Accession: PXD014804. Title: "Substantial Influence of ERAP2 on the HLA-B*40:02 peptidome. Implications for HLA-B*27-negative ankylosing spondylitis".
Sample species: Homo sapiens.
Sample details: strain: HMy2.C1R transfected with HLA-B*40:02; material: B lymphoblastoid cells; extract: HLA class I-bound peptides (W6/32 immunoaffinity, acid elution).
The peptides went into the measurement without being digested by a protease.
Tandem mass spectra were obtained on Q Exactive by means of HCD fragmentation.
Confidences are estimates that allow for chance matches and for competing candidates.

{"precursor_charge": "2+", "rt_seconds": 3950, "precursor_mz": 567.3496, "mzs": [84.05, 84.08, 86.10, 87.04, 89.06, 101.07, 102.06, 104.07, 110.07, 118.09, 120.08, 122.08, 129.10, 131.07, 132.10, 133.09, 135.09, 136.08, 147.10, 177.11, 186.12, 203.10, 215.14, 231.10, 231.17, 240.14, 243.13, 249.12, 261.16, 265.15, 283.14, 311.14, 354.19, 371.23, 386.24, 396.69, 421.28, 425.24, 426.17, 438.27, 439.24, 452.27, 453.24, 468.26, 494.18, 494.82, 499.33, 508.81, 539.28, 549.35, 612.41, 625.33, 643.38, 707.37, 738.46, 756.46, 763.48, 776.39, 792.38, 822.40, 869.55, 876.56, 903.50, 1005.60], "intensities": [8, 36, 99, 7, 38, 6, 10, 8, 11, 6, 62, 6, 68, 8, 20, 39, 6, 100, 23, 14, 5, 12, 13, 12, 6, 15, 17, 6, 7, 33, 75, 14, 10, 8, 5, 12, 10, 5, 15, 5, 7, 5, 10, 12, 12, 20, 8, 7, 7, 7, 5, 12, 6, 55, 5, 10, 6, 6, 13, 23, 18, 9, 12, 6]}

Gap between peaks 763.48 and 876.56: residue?
Between the peaks lies a gap of 113.08, matching leucine or isoleucine (L/I), for which the residue mass is 113.08.

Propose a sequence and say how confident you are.
KEISGKIIFV
Conf.: 0.99

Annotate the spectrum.
ion	m/z
immonium E-H2O	84.05
immonium K-NH3	84.08
immonium L/I	86.10
immonium E	102.06
y1	118.09
immonium F	120.08
b2-H2O	240.14
y2	265.15
b3	371.23
int ISGK	386.24
b9^2	508.81
b6	643.38
b7-H2O	738.46
b7	756.46
y7	763.48
b8	869.55
y8	876.56
y9	1005.60

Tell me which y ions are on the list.
y1, y2, y7, y8 and y9.